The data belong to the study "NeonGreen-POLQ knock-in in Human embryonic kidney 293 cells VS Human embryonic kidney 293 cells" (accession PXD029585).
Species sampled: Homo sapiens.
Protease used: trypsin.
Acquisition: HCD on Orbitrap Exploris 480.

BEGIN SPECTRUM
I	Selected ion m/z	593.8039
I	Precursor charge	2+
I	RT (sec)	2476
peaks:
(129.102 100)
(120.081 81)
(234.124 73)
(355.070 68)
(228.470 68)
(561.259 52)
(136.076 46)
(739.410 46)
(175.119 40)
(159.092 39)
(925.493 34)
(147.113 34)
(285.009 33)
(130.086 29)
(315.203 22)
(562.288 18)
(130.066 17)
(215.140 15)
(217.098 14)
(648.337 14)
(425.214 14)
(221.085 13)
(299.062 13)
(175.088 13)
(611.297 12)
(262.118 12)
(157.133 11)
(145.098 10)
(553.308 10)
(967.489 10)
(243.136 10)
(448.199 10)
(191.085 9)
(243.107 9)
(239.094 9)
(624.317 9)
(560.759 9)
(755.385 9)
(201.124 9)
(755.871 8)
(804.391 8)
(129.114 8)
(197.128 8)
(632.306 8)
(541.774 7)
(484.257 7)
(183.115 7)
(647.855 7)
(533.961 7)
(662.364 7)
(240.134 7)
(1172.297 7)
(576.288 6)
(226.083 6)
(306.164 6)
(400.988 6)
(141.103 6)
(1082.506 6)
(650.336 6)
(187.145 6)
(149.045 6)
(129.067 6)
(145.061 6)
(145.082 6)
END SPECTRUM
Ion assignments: y1 (147.113) | y3 (315.203) | y5 (553.308) | y7 (739.410) | y8 (925.493) | b2 (262.118) | b3 (448.199) | y1-H2O (129.102) | y1-NH3 (130.086) | y2-NH3 (201.124) | a2 (234.124) | int. SVTH (425.214) | Imm-F (120.081) | Imm-W (159.092)
Top hit: NFWSVTHPAK (prob. 99%)
Mods: none
Monoisotopic mass: 1185.5931 Da
Precursor mass error: +0.1 ppm
Share of listed intensity explained: 42%
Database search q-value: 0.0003
Protein match: Ubiquitin carboxyl-terminal hydrolase 36 (USP36, Q9P275)
Location: 1106-1115
Taxon: Homo sapiens
Precursor neutral mass: 1185.593 Da
Order not fixed by the main ion series: N1-F2, S4-V5, T6-H7, P8-A9